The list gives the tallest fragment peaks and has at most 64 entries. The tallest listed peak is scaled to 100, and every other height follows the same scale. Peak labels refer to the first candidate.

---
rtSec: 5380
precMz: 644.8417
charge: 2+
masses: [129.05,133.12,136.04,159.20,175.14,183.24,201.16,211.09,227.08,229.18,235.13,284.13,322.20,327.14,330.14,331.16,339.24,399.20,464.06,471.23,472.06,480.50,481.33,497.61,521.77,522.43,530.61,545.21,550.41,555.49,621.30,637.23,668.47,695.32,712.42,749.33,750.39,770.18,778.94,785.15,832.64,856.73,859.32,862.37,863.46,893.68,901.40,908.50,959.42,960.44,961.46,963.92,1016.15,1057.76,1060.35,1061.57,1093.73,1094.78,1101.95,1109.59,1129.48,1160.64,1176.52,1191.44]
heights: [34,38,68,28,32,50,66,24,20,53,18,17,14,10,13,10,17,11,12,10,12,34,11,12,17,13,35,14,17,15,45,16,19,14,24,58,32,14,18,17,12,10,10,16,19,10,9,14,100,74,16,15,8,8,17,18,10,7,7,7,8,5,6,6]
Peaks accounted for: 175.14 = y1, 201.16 = a2, 211.09 = b2-H2O, 229.18 = b2, 330.14 = b3, 399.20 = a4, 480.50 = y8²⁺, 530.61 = y9²⁺, 550.41 = y4, 621.30 = y5, 668.47 = b6, 749.33 = y6, 750.39 = y6 iso1, 862.37 = y7, 959.42 = y8, 960.44 = y8 iso1, 1060.35 = y9
Top candidate: DLTPLQAMMLR
Confidence in the match: 0.99
Mods: none; Formula: C55H97N15O16S2; Monoisotopic mass: 1287.6679 Da; Backbone bonds with an ion: 7 of 10; Order not shown by the fragments: D1-L2, M8-L10

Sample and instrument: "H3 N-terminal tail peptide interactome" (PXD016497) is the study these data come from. The sample was sourced from Xenopus laevis. Conditions of this sample: material: egg extract; extract: biotinylated H3.3 N-terminal tail peptide pull-down, streptavidin beads. Digestion enzyme: trypsin. Fragment spectra were generated by HCD and measured on Orbitrap Fusion. MS2 resolution: low (0.5 m/z tolerance).